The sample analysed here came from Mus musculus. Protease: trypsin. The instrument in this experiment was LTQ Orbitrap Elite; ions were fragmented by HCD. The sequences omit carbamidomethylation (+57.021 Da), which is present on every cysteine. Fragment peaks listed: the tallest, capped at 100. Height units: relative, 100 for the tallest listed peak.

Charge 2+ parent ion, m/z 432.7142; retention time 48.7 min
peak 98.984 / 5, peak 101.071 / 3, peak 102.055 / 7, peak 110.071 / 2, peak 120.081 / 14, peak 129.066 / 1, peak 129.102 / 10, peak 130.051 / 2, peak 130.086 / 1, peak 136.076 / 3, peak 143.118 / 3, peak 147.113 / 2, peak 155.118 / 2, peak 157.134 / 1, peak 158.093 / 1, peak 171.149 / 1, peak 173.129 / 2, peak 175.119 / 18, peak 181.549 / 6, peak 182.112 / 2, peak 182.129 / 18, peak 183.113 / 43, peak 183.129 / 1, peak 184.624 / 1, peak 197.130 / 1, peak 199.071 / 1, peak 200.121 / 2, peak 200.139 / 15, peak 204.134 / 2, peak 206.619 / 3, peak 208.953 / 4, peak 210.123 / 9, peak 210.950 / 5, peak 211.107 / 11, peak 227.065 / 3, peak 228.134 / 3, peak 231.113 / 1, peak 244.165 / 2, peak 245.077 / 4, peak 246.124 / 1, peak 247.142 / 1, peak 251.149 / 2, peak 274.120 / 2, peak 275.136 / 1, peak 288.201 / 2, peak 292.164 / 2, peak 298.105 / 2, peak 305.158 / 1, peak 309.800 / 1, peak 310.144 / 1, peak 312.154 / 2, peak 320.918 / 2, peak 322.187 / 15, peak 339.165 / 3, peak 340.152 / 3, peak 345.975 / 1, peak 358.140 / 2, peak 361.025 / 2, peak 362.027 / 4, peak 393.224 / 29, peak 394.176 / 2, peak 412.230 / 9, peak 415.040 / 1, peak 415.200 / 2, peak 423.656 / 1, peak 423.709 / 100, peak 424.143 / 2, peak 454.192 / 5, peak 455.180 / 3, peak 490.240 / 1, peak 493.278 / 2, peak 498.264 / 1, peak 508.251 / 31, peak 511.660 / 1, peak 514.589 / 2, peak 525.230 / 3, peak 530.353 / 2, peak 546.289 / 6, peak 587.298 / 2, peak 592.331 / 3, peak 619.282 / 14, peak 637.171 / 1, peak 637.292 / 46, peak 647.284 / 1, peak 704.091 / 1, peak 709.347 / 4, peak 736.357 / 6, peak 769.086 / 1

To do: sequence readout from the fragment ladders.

Neutral precursor mass: 863.414 Da, from m/z 432.7142 at charge 2+.

The y-ion series, read from the C-terminus, with a start of 19.018 (water plus a proton):
y1 175.119: +156.101 = R
y2 322.187: +147.068 = F
y3 393.224: +71.037 = A
y4 508.251: +115.027 = D
y5 637.292: +129.041 = E
y6 736.357: +99.065 = V
Subtract the last y ion from the whole peptide (MH+): 128.06 = Q

This spectrum was matched to QVEDAFR, which has a computed mass of 863.414 Da.

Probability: 99%
What each peak is: y1 at 175.119, y2 at 322.187, y3 at 393.224, y4 at 508.251, y5 at 637.292, y6 at 736.357, b2 at 228.134, y1-NH3 at 158.093, y2-NH3 at 305.158, y4-H2O at 490.240, y5-H2O at 619.282, y5-H2O²⁺ at 310.144, b2-H2O at 210.123, b2-NH3 at 211.107, b3-H2O at 339.165, b3-NH3 at 340.152, b4-H2O at 454.192, b4-NH3 at 455.180, b5-H2O at 525.230, a1 at 101.071, a2 at 200.139, precursor-H2O²⁺ at 423.709, internal ED-H2O at 227.065, internal ED at 245.077, immonium E at 102.055, immonium F at 120.081